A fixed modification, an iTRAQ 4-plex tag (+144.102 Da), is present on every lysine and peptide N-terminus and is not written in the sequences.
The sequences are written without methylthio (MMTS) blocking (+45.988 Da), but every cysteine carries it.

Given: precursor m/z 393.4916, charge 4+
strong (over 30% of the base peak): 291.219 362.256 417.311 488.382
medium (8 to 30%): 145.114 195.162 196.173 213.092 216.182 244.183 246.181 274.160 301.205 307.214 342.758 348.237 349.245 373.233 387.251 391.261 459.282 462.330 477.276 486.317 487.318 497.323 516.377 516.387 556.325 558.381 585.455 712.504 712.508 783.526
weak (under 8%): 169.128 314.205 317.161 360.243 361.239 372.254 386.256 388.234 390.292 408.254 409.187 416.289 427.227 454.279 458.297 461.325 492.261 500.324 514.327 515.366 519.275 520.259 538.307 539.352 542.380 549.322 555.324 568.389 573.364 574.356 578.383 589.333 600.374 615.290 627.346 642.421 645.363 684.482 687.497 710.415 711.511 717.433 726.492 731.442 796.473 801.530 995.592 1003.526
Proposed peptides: {"KVPVAPDVDAK": "99%"}
Precursor mass error: -5.3 ppm | Intensity explained: 33% | Bonds covered: 8 of 10 | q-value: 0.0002
Peak assignments:
291.219: y_1
362.256: y_2
477.276: y_3
417.311: b_1
516.377: b_2
307.214: b_3(2+)
712.504: b_4
783.526: b_5
348.237: b_4-NH3(2+)
488.382: a_2

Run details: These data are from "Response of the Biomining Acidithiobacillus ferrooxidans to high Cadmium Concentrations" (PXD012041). The origin of the sample is Acidithiobacillus ferrooxidans ATCC 53993. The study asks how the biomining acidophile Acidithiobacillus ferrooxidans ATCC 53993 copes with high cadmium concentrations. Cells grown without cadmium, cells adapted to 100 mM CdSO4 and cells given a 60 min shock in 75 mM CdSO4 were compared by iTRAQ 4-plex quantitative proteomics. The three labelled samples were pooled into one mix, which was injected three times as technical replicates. Sample details: strain: ATCC 53993; material: cells; itraq mix: control (114), adapted to 100 mM CdSO4 (115), 60 min shock in 75 mM CdSO4 (116). Proteins were digested with trypsin. The instrument in this experiment was TripleTOF 5600.